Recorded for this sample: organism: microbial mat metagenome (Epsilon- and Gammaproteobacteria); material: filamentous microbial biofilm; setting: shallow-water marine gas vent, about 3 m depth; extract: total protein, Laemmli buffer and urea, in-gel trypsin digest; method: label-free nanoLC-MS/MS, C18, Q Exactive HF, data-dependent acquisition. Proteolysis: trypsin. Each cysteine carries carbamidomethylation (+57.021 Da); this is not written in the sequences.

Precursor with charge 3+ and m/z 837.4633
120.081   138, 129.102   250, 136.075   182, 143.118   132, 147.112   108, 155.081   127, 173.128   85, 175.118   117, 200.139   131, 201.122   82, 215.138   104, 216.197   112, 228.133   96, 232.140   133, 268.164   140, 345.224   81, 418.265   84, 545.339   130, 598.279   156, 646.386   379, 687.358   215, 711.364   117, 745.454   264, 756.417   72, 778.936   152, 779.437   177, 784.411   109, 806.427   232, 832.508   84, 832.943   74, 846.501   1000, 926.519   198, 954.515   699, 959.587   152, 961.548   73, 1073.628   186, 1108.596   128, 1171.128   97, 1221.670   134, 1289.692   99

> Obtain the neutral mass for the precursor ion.
2509.368 Da, obtained as 3 × (m/z − 1.00728).

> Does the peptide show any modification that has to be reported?
Modifications to report: none.

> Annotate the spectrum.
y8 = 846.501 | b9 = 954.515 | y6 = 646.386 | y7 = 745.454 | b6 = 687.358 | a9 = 926.519 | y10 = 1073.628 | y15^2 isotope = 779.437 | PGLSEN internal = 598.279 | y9 = 959.587 | y15^2 = 778.936 | PGI internal = 268.164 | b12 = 1221.670 | y2 = 232.140 | a2 = 143.118 | NI-CO internal = 200.139 | y5 = 545.339 | b11 = 1108.596 | PG internal = 155.081 | y1 = 175.118 | b7 = 784.411 | IT internal = 215.138 | y12 = 1289.692 | NI internal = 228.133 | SL-CO internal = 173.128 | SL internal = 201.122 | y3 = 345.224 | b16^2 = 832.943 | a7 = 756.417

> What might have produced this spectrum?
GICSLRPGIPGLSENITVTSIIGR
ID confidence: 99%
Could also be: none found

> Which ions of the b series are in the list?
b6, b7, b9, b11, b12 and b16.

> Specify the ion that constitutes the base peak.
The peak at m/z 846.501 is y8: the last 8 residues (TVTSIIGR), charge 1+.